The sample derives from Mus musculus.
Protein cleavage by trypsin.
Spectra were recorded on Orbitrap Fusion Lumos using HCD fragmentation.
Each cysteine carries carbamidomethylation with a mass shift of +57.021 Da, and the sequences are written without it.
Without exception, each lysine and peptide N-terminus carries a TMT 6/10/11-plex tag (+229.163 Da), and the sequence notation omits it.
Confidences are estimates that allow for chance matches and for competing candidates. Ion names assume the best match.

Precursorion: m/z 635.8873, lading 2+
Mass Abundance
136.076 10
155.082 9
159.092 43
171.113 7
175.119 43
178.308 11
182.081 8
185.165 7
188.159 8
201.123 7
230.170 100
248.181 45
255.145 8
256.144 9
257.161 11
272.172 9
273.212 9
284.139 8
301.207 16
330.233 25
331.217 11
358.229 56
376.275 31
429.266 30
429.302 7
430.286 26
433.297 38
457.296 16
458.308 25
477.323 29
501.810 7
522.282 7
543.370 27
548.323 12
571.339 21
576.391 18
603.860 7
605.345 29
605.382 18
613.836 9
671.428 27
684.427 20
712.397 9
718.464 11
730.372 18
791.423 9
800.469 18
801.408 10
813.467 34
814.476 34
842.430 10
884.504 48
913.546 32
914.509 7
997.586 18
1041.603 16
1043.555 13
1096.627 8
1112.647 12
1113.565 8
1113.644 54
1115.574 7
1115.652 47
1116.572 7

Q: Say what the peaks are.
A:
y1: 175.119
y4: 458.308
y8: 814.476
y9: 913.546
b1: 358.229
b2: 457.296
b4: 571.339
b5: 684.427
b6: 813.467
b7: 884.504
b8: 997.586
y2-NH3: 257.161
a1: 330.233
a2: 429.302
intact tag: 230.170

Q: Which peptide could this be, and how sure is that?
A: QVGGIEALVR (prob. 99%)

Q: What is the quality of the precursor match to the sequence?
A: The calculated m/z equals 635.8877; accordingly, the error equals -0.6 ppm.

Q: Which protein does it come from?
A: Catenin beta-1 (Ctnnb1, Q02248), residues 440 to 449.

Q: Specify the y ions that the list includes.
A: y1, y4, y8 and y9.